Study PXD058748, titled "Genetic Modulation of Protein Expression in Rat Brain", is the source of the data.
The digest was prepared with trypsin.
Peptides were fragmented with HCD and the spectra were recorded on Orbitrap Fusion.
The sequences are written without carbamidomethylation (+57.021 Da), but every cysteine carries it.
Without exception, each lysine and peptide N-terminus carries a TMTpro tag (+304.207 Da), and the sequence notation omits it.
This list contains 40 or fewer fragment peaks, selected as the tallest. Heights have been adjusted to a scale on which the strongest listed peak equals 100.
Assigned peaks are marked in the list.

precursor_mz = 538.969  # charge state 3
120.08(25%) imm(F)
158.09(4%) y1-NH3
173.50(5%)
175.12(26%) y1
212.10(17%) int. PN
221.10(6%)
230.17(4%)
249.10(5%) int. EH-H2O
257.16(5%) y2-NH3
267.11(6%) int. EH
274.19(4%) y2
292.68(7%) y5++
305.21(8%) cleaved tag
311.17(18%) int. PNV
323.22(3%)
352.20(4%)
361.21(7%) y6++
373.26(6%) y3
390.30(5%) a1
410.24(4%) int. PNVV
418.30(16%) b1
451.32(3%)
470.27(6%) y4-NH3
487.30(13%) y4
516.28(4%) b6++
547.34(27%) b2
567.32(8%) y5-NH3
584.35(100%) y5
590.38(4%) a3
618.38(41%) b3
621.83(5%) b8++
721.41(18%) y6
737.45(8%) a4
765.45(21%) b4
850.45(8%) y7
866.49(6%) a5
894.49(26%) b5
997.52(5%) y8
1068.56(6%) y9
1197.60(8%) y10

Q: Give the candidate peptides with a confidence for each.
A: LEAFEHPNVVR
Estimated probability: 0.99

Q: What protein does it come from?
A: Cyclin-dependent kinase 4 (Cdk4, P35426), residues 63 to 73.

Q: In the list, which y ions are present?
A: y1, y2, y3, y4, y5, y6, y7, y8, y9 and y10.

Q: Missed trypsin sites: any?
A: None.

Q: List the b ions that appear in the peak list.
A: b1, b2, b3, b4, b5, b6 and b8.